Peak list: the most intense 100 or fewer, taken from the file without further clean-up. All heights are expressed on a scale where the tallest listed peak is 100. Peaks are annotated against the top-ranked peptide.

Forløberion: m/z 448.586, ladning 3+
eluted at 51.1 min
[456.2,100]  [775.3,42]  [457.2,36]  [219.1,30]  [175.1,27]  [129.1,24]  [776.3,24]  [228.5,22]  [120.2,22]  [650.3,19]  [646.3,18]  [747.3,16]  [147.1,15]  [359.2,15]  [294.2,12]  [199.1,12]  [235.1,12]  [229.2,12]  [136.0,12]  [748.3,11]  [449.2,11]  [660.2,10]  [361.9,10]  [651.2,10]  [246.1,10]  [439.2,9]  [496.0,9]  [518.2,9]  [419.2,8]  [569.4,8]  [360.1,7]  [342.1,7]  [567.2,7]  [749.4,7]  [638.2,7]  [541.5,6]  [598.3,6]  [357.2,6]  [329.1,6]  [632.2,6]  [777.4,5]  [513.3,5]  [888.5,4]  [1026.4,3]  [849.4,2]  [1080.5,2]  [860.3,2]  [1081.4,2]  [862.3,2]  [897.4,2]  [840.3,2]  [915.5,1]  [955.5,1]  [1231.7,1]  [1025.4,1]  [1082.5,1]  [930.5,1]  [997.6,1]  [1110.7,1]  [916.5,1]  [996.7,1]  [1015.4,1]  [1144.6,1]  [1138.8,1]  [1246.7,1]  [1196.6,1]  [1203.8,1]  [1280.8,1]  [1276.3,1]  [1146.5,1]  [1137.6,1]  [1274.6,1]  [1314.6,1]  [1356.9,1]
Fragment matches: immonium F at 120.2 | y1 at 175.1 | a2 at 235.1 | y2 at 246.1 | y3-NH3 at 342.1 | y3 at 359.2 | b3 at 419.2 | y4-NH3 at 439.2 | y4 at 456.2 | y4 M+1 at 457.2 | b4 at 518.2 | y9^2 at 541.5 | y5 at 569.4 | b5 at 646.3 | a6 at 747.3 | b6 at 775.3 | b6 M+1 at 776.3 | b7 at 888.5 | b9-H2O at 1080.5
Rank 1: DFRVQELPLAR
Certainty: 99%
PTMs: none; Matched intensity: 55%; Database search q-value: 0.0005; Organism: Mus musculus; Precursor neutral mass: 1342.736 Da; Residues the ladder does not order: D1-F2

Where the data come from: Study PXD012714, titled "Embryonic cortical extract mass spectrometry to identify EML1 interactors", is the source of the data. The sample derives from Mus musculus. Sample details: strain: Swiss; material: embryonic cerebral cortex lysate; time: embryonic day 13.5; extract: Strep-Tactin pull-down, on-bead tryptic digest. The protease here was trypsin. The instrument was Orbitrap Fusion, and the fragmentation method was HCD. Fragment masses are of low resolution, good to about 0.5 m/z.